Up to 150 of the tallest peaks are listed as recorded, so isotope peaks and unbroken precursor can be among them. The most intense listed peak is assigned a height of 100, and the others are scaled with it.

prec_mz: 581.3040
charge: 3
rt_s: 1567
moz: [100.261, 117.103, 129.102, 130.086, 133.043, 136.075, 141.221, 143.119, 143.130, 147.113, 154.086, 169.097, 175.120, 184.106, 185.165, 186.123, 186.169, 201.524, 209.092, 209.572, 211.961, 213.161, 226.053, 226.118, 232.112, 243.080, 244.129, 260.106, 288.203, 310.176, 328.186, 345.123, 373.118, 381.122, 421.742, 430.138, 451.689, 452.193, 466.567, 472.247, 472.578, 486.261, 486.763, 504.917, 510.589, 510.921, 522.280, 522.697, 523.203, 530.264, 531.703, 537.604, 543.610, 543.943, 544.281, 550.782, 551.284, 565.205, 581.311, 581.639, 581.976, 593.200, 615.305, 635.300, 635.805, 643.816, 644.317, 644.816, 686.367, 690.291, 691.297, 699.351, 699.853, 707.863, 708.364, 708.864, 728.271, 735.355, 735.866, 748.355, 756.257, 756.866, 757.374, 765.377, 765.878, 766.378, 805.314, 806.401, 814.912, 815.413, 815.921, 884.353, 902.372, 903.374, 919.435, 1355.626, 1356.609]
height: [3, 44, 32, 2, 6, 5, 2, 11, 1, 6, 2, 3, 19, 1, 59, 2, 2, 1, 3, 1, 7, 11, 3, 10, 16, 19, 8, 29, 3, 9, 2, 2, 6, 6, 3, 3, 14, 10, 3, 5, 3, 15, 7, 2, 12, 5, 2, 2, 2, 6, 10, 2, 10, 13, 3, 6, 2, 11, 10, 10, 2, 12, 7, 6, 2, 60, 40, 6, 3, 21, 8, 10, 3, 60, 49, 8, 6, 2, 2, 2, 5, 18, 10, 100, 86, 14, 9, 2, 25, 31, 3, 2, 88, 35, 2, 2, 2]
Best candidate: IVDKGEEERFNHLR (99%)
Share of listed intensity explained: 59% | Bonds covered: 11 of 13 | From protein: 4-hydroxybutyrate dehydrogenase (4-hydroxybutanoate:NAD+ oxidoreductase) (4hbD, Q185L3) | Residues: 218-231 | Neutral mass: 1740.890 Da
Annotated peaks: 175.120 y1; 185.165 a2; 186.123 int. KG; 186.169 a2 isotope; 213.161 b2; 244.129 int. DK; 288.203 y2; 310.176 b3-H2O; 328.186 b3; 421.742 y6++; 472.247 y11+++; 472.578 y11+++ isotope; 486.261 y7++; 486.763 y7++ isotope; 510.589 y12+++; 510.921 y12+++ isotope; 522.280 y4-NH3; 543.610 y13+++; 543.943 y13+++ isotope; 544.281 y13+++ 2nd isotope; 550.782 y8++; 551.284 y8++ isotope; 615.305 y9++; 635.300 y10-NH3++; 635.805 y10-NH3++ isotope; 643.816 y10++; 644.317 y10++ isotope; 644.816 y10++ 2nd isotope; 686.367 y5; 699.351 y11-NH3++; 699.853 y11-NH3++ isotope; 707.863 y11++; 708.364 y11++ isotope; 708.864 y11++ 2nd isotope; 756.866 y12-NH3++; 757.374 y12-NH3++ isotope; 765.377 y12++; 765.878 y12++ isotope; 766.378 y12++ 2nd isotope; 806.401 y13-NH3++; 814.912 y13++; 815.413 y13++ isotope; 815.921 y13++ 2nd isotope
Probably co-isolated: VC[Carbamidomethyl]PDC[Carbamidomethyl]GYYK (2+, m/z 581.24): 147.113 y1; 260.106 b2; 530.264 y4; 690.291 y5; 805.314 y6; 902.372 y7

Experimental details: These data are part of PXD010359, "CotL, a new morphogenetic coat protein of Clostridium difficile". Species of origin: Clostridioides difficile 630. Sample conditions: strain: 630; material: spores; extract: total spore proteins, urea 8 M. Digest: trypsin. Mass spectrometer: Q Exactive HF. Fragmentation method: HCD.